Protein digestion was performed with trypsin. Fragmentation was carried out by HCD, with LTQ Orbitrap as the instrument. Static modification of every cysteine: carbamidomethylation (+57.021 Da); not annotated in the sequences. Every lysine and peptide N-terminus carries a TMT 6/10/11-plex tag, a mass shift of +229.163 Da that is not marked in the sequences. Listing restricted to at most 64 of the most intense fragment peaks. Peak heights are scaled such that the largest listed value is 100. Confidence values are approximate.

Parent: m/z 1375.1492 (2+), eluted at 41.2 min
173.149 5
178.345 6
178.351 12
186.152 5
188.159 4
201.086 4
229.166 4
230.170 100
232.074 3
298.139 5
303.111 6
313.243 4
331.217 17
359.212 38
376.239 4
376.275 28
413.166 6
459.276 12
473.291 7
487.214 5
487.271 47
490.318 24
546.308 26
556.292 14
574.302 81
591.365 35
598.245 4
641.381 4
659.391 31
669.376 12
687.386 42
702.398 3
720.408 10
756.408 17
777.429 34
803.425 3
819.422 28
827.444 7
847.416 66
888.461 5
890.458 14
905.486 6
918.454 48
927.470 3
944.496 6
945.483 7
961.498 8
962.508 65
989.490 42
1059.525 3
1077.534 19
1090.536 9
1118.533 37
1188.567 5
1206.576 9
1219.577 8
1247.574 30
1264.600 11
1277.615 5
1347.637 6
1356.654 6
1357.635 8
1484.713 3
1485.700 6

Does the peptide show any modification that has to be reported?
None to report.

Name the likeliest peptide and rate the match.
{"EQSICAAEEQPAEDGQGETNK": "very high, 99%"}

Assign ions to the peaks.
376.275  y1
490.318  y2
591.365  y3
720.408  y4
777.429  y5
905.486  y6
962.508  y7
1077.534  y8
1206.576  y9
1277.615  y10
359.212  b1
487.271  b2
574.302  b3
687.386  b4
847.416  b5
918.454  b6
989.490  b7
1118.533  b8
1247.574  b9
473.291  y2-NH3
702.398  y4-H2O
888.461  y6-NH3
944.496  y7-H2O
945.483  y7-NH3
1059.525  y8-H2O
1188.567  y9-H2O
1356.654  y11-H2O
1484.713  y12-H2O
1485.700  y12-NH3
556.292  b3-H2O
669.376  b4-H2O
331.217  a1
459.276  a2
546.308  a3
659.391  a4
819.422  a5
890.458  a6
961.498  a7
1090.536  a8
1219.577  a9
201.086  int. AE
232.074  int. CA
298.139  int. PAE
303.111  int. CAA
413.166  int. PAED
598.245  int. PAEDGQ
230.170  whole tag